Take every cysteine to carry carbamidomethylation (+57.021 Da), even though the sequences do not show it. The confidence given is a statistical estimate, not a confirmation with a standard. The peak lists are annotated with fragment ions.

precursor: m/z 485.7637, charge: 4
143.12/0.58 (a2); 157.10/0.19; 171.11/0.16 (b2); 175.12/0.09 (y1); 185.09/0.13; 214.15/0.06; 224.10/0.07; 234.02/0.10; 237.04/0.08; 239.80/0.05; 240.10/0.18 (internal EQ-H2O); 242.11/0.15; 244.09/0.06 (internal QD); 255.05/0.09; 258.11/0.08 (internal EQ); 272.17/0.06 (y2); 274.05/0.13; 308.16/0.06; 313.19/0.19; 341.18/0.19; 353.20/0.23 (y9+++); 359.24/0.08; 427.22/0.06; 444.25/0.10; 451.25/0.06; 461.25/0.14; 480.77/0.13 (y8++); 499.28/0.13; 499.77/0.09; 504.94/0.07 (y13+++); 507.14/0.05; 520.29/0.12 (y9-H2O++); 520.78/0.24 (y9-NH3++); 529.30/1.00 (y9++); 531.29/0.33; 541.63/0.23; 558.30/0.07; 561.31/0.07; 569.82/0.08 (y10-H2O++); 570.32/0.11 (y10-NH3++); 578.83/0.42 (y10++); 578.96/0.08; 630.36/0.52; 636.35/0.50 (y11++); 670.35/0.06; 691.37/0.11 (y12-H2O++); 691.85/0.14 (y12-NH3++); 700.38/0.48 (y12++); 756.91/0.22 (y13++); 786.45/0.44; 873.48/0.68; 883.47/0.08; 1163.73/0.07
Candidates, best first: {"GLEQLQDVPTSTSRRPR": 0.99}
Modifications: none
Molecular formula: C80H138N28O28
Calculated monoisotopic mass: 1939.0235 Da
Mass error: +1.1 ppm
Backbone bonds with an ion: 9 of 16
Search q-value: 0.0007
Protein: Uncharacterized protein (C3747_110g63, A0A2V2WDT7)
Position in protein: 28-44
Neutral mass: 1939.026 Da
Cleavage: one end was not made by the enzyme
Residues the ladder does not order: G1-L2, E3-Q4, T10-R15

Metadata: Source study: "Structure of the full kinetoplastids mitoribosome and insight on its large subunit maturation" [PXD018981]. Species in the dataset: Leishmania tarentolae and Trypanosoma cruzi cruzi. Proteins were subjected to digestion with trypsin. Acquired on Q Exactive.